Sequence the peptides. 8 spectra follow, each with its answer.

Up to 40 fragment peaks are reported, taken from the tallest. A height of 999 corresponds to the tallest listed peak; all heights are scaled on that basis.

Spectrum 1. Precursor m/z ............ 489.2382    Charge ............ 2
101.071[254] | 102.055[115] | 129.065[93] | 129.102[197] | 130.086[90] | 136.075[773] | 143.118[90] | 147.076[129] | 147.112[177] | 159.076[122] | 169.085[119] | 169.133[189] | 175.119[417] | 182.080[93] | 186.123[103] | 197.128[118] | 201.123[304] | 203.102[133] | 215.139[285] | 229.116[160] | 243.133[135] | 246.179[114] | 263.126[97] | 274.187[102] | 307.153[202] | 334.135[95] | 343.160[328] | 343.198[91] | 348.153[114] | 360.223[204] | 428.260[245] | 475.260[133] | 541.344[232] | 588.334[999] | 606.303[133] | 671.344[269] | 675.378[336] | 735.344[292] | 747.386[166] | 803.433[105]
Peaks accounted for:
- y1 +R, 175.119
- y2 +V, 274.187
- y5 +GQM(+15.99), 606.303
- y6 +E, 735.344
- b2 +LE, 243.133
- y6-CH4SO, 671.344
- a2, 215.139
- imm Q, 101.071
- imm E, 102.055
Peptide candidates:
  LEEGQM(+15.99)VR [secure, 98%]
Modifications: oxidation on M6
Bonds covered: 4 of 7
Neutral mass: 976.462 Da

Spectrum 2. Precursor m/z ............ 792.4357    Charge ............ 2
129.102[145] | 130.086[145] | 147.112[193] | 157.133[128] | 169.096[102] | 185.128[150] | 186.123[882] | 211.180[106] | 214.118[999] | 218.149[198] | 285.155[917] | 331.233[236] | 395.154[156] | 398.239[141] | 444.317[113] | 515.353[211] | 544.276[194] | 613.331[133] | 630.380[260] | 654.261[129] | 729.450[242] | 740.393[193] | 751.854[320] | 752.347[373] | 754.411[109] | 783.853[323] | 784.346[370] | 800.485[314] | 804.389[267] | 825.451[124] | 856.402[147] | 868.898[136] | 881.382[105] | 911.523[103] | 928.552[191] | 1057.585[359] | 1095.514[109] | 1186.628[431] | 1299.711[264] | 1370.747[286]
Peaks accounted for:
- y1 +K, 147.112
- y2 +A, 218.149
- y3 +I, 331.233
- y4 +I, 444.317
- y5 +A, 515.353
- y6 +D, 630.380
- y7 +V, 729.450
- y8 +A, 800.485
- y9 +Q, 928.552
- y10 +E, 1057.585
- y11 +E, 1186.628
- y12 +L, 1299.711
- y13 +A, 1370.747
- b2 +NV, 214.118
- b3 +A, 285.155
- b4 +L, 398.239
- y1-H2O, 129.102
- y1-NH3, 130.086
- y9-NH3, 911.523
- a2, 186.123
- int(AL-CO), 157.133
- int(AL), 185.128
Peptide candidates:
  NVALEEQAVDAIIAK [secure, 99%]
Modifications: none
Bonds covered: 13 of 14
Neutral mass: 1582.857 Da

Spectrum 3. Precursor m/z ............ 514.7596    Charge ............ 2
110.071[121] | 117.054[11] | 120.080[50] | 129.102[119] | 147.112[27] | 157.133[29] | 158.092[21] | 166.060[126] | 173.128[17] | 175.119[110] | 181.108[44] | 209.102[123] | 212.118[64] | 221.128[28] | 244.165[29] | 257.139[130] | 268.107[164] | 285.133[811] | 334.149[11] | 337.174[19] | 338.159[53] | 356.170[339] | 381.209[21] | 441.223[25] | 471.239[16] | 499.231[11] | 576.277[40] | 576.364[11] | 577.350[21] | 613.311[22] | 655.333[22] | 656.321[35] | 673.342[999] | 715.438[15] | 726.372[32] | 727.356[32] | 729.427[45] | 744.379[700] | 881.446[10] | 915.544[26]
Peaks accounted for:
- y1 +R, 175.119
- y7, 673.342
- y7²⁺, 337.174
- y8 +A, 744.379
- y9²⁺ +H, 441.223
- b2 +FH, 285.133
- b3 +A, 356.170
- y1-NH3, 158.092
- y7-NH3, 656.321
- y8-NH3, 727.356
- b3-H2O, 338.159
- a2, 257.139
- int(HA-CO), 181.108
- int(HA), 209.102
- int(PGGMGV), 499.231
- imm H, 110.071
- imm F, 120.080
Peptide candidates:
  FHAPGGMGVR [probable, 90%]
Modifications: none
Bonds covered: 4 of 9
Neutral mass: 1027.505 Da

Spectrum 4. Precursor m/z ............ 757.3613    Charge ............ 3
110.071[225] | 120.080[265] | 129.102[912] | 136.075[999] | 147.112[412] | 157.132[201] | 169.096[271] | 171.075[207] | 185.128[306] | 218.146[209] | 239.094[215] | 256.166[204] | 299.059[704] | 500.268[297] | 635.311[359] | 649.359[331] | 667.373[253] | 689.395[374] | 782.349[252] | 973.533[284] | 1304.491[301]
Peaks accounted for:
- y1 +K, 147.112
- y2 +A, 218.146
- y6, 635.311
- y7 +M(+15.99), 782.349
- y11, 1304.491
- b2 +LA, 185.128
- b7, 667.373
- y1-H2O, 129.102
- b7-H2O, 649.359
- a2, 157.132
- int(PA), 169.096
- imm Y, 136.075
Peptide candidates:
  LANTPAVVVTDDYEM(+15.99)GTQMAK [probable, 90%]
Modifications: oxidation on M15
Bonds covered: 7 of 20
Neutral mass: 2269.062 Da

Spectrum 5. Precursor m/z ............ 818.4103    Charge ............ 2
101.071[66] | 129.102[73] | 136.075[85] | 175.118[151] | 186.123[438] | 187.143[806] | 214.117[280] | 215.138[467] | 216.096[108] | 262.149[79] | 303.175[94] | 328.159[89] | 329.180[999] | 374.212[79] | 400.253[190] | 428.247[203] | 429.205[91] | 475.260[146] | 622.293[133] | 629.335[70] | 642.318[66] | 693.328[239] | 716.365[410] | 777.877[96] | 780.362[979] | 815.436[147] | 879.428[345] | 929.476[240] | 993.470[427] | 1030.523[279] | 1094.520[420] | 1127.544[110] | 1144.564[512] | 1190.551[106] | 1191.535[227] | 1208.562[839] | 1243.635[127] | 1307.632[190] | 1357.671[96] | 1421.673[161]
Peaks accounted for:
- y1 +R, 175.118
- y2 +Q, 303.175
- y3 +A, 374.212
- y4 +T, 475.260
- y5 +M(+15.99), 622.293
- y6 +A, 693.328
- y7 +S, 780.362
- y8 +V, 879.428
- y9 +N, 993.470
- y10 +T, 1094.520
- y11 +N, 1208.562
- y12 +V, 1307.632
- y13 +N, 1421.673
- b2 +TI, 215.138
- b3 +N, 329.180
- b4 +V, 428.247
- y6-CH4SO, 629.335
- y7-CH4SO, 716.365
- y8-CH4SO, 815.436
- y9-CH4SO, 929.476
- y10-CH4SO, 1030.523
- y11-CH4SO, 1144.564
- y11-H2O, 1190.551
- y11-NH3, 1191.535
- y12-CH4SO, 1243.635
- y13-CH4SO, 1357.671
- a2, 187.143
- a4, 400.253
- int(NV-CO), 186.123
- int(NV), 214.117
- int(NT), 216.096
- int(NVN), 328.159
- int(NVNT), 429.205
- imm Q, 101.071
Peptide candidates:
  TINVNTNVSAM(+15.99)TAQR [secure, 99%]
Modifications: oxidation on M11
Bonds covered: 13 of 14
Neutral mass: 1634.806 Da

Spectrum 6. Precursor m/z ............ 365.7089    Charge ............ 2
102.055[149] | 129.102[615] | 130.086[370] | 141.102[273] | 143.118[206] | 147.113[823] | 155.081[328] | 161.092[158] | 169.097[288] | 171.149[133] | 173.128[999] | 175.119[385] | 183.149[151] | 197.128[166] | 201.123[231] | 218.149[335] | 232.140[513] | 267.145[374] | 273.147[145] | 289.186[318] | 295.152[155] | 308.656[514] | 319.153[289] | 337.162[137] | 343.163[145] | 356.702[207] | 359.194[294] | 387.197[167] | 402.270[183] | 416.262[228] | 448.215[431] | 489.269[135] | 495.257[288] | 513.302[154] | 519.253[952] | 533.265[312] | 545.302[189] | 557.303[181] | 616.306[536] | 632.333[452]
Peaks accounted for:
- y1 +K, 147.113
- y2 +A, 218.149
- y3 +A, 289.186
- y4 +L, 402.270
- y1-H2O, 129.102
- y1-NH3, 130.086
- y2-NH3, 201.123
- y5-H2O, 513.302
- b5-H2O, 495.257
- prec-H2O²⁺, 356.702
- imm E, 102.055
Peptide candidates:
  QAELAAK [secure, 98%]
Modifications: none
Bonds covered: 4 of 6
Neutral mass: 729.403 Da

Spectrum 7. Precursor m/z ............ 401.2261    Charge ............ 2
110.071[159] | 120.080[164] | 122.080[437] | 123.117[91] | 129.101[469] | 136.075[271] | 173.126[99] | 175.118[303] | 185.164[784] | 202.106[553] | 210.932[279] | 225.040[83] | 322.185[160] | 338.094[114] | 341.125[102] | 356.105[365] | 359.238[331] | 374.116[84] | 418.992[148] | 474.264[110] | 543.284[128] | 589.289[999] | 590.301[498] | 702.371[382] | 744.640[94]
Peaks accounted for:
- y1 +R, 175.118
- y3 +LA, 359.238
- y4 +D, 474.264
- y5 +D, 589.289
- y6 +I, 702.371
- a2, 185.164
Peptide candidates:
  VIDDLAR [secure, 99%]
Modifications: none
Bonds covered: 5 of 6
Neutral mass: 800.438 Da

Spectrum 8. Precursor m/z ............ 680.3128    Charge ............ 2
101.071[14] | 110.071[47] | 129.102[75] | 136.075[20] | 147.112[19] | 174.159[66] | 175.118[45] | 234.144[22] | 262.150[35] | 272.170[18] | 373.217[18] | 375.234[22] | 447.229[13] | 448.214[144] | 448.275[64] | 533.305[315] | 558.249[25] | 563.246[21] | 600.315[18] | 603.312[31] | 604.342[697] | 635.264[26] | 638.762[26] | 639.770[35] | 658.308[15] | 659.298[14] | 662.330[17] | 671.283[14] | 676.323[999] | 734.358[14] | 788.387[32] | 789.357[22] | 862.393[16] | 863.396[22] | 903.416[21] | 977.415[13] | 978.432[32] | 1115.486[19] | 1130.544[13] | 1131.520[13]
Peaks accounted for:
- y1 +R, 175.118
- y2 +P, 272.170
- y3 +T, 373.217
- y5 +TE, 603.312
- y7 +GQ, 788.387
- y8 +D, 903.416
- imm Q, 101.071
Peptide candidates:
  IDNNDGQTETPR [probable, 90%]
Modifications: none
Bonds covered: 6 of 11
Neutral mass: 1358.611 Da

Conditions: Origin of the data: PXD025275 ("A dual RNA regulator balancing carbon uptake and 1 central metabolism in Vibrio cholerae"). Derived from Vibrio cholerae O1 biovar El Tor str. N16961. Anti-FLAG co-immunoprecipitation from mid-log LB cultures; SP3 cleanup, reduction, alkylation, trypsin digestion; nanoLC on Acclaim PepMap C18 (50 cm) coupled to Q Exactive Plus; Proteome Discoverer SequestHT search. Experimental condition: material: cell lysate immunoprecipitate; genotype: wild type with SPA-tagged vcdP over-expression plasmid; treatment: anti-FLAG pull-down; medium: LB; time: mid-log phase. Proteolytic enzyme: trypsin. For these measurements the instrument was Q Exactive Plus and fragmentation was done by HCD.